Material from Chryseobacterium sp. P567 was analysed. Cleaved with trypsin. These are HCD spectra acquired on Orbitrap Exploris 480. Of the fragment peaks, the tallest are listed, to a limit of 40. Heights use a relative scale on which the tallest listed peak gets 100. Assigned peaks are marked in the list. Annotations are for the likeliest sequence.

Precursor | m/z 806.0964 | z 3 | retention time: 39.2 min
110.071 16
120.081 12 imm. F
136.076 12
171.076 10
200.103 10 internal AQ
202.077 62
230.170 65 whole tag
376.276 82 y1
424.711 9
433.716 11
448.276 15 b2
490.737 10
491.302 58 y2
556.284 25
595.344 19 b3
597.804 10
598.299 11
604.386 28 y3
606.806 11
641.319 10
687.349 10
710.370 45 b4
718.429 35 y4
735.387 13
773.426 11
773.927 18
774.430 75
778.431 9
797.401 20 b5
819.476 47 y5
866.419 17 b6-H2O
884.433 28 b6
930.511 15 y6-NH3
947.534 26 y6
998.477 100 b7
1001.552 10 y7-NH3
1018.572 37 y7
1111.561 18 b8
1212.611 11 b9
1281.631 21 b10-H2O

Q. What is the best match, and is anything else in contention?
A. [TMT6plex]-FAFDSSNLTSVAQTNLDK[TMT6plex]
Conf.: 99%

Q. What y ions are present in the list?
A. y1, y2, y3, y4, y5, y6 and y7.

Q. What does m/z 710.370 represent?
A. m/z 710.370: b4, the first 4 residues (FAFD), charge 1+.